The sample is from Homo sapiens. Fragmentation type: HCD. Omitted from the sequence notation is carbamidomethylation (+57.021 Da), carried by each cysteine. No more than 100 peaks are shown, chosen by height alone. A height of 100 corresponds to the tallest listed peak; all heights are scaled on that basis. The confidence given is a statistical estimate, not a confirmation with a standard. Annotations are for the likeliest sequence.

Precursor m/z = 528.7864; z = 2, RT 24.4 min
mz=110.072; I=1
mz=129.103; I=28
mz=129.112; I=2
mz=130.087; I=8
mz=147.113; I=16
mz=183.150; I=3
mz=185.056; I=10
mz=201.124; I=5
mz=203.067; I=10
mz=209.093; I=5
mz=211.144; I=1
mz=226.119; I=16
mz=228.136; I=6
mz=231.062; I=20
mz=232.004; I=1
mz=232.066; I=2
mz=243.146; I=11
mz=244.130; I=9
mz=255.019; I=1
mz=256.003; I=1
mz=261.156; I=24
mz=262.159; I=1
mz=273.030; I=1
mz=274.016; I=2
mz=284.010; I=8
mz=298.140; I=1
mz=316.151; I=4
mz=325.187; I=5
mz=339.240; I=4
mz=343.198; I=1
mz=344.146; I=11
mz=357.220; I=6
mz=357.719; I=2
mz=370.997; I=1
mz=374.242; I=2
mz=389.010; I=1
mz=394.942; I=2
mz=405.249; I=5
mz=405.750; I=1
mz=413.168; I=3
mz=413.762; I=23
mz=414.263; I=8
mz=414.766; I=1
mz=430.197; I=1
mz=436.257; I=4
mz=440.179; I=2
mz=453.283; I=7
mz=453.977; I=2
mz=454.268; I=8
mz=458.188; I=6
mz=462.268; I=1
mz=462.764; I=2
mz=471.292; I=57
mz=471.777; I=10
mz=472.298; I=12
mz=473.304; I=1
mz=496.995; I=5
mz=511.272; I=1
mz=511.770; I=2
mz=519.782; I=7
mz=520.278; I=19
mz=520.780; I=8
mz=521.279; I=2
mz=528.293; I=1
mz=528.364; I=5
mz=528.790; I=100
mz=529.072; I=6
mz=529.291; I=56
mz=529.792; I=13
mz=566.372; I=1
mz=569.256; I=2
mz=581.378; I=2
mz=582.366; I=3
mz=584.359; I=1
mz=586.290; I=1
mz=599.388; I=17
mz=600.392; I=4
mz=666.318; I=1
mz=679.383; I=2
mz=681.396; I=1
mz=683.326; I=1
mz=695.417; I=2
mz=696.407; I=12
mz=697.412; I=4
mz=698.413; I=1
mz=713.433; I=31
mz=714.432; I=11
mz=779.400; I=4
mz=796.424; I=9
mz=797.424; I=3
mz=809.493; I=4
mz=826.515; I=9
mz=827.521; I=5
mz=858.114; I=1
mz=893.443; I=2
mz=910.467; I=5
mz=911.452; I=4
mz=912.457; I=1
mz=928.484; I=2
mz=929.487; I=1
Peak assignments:
y1 +K 147.113
y2 +N 261.156
y3 +I 374.242
y4 +P 471.292
y5 +K 599.388
y6 +N 713.433
y6^2 357.220
y7 +L 826.515
y7^2 413.762
b2 +DD 231.062
b3 +L 344.146
b4 +N 458.188
b5 +K 586.290
b7 +PI 796.424
b8 +N 910.467
y1-18 129.103
y1-17 130.087
y2-18 243.146
y2-17 244.130
y4-18 453.283
y4-17 454.268
y5-17 582.366
y6-17 696.407
y7-17 809.493
y7-17^2 405.249
y8-18^2 462.268
y8-17^2 462.764
b4-18 440.179
b5-17 569.256
b6-17 666.318
b7-17 779.400
b8-17 893.443
a2 203.067
a3 316.151
a4 430.197
parent-18^2 519.782
parent-17^2 520.278
parent^2 528.790
PI-28 internal 183.150
PI internal 211.144
LN internal 228.136
PIN internal 325.187
KPI internal 339.240
b2 13C 232.066
y2 13C 262.159
y6^2 13C 357.719
y7-17^2 13C 405.750
y7^2 13C 414.263
y7^2 13C2 414.766
y4 13C 472.298
y4 13C2 473.304
parent-17^2 13C 520.780
parent-17^2 13C2 521.279
parent^2 13C 529.291
parent^2 13C2 529.792
y5 13C 600.392
y6-17 13C 697.412
y6-17 13C2 698.413
y6 13C 714.432
b7 13C 797.424
y7 13C 827.521
Likeliest peptide: DDLNKPINK (firm, 99%)
Monoisotopic mass: 1055.5611 Da
Precursor mass error: -2.7 ppm
Cleavages seen: 7 of 8
Organism: Homo sapiens
Neutral mass: 1055.558 Da